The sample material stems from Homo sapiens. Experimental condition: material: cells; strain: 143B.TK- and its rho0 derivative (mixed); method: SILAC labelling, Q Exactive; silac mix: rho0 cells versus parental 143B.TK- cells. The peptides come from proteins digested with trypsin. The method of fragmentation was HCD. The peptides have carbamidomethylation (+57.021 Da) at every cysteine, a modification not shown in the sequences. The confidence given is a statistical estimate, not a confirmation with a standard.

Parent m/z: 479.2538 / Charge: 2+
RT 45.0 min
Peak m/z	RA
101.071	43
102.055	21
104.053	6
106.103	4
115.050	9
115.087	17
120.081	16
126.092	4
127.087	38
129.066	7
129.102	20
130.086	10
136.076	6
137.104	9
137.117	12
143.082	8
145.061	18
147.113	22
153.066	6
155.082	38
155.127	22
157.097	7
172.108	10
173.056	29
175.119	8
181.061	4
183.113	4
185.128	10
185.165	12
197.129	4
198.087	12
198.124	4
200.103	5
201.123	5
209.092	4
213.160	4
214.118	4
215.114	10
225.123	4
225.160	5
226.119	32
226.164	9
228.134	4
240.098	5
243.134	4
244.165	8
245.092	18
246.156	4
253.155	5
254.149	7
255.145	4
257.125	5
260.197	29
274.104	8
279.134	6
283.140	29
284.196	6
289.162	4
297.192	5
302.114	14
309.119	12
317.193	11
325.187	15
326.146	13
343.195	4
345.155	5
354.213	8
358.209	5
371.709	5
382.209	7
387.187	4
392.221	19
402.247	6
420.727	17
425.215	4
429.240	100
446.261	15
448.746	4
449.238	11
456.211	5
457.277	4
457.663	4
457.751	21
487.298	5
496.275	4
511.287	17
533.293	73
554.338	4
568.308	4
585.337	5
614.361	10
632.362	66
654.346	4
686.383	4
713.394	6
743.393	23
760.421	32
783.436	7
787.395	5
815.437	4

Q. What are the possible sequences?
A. {"[+43.0058]-GPQVSGELK": "99%"}

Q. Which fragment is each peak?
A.
imm Q 101.071
imm E 102.055
y1-H2O 129.102
y1-NH3 130.086
y1 147.113
b2 198.087
y2 260.197
SGE internal 274.104
b3-NH3 309.119
PQV internal 325.187
b3 326.146
y7-H2O++ 371.709
SGEL internal 387.187
y8-NH3++ 420.727
b4 425.215
y8++ 429.240
y4 446.261
y5 533.293
y6 632.362
y7-NH3 743.393
y7 760.421

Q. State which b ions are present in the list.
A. b2, b3 and b4.

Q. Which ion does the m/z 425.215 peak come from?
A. The ion at m/z 425.215 is b4, corresponding to the first 4 residues (GPQV), charge 1+.